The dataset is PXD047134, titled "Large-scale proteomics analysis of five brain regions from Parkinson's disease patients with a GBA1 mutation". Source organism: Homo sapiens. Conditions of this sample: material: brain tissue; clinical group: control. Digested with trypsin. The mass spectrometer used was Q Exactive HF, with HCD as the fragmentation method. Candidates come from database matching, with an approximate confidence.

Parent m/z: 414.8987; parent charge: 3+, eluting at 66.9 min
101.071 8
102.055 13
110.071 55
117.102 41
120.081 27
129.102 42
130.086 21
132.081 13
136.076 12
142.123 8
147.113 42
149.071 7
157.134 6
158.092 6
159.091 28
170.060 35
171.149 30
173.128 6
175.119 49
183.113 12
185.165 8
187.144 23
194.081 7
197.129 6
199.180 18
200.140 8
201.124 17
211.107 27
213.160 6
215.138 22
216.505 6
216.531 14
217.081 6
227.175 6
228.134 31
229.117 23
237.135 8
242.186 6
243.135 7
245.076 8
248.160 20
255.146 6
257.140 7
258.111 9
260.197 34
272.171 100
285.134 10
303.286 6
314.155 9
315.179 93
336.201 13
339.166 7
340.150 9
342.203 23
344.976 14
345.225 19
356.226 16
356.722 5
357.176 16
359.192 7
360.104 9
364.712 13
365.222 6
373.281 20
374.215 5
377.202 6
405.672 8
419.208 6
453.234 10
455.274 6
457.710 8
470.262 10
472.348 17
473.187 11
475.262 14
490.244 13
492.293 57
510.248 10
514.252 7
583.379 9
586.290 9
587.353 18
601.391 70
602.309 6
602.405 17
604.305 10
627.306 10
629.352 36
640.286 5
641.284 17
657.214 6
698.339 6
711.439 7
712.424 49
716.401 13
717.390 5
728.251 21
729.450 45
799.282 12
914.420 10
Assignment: QVQVALETAQR (90%)
Mods: none
Chemical formula: C52H91N17O18
Calculated monoisotopic mass: 1241.6728 Da
Precursor mass error: +1.2 ppm
Explained intensity: 11%
Source protein: Plectin (PLEC, Q15149)
Measured neutral mass: 1241.674 Da
Order not shown by the fragments: Q1-V2, Q3-A5, A9-Q10
Fragment assignments:
m/z 175.119: y1
m/z 228.134: b2
m/z 211.107: b2-NH3
m/z 475.262: y4
m/z 102.055: imm. E
m/z 604.305: y5
m/z 586.290: y5-H2O
m/z 200.140: a2
m/z 101.071: a1
m/z 339.166: b3-NH3
m/z 158.092: y1-NH3
m/z 717.390: y6
m/z 374.215: y3
Probably mixed in: VVHFLGR, 2+, precursor 414.25. Ions: b3 336.201, y3 345.225, y4 492.293, y5 629.352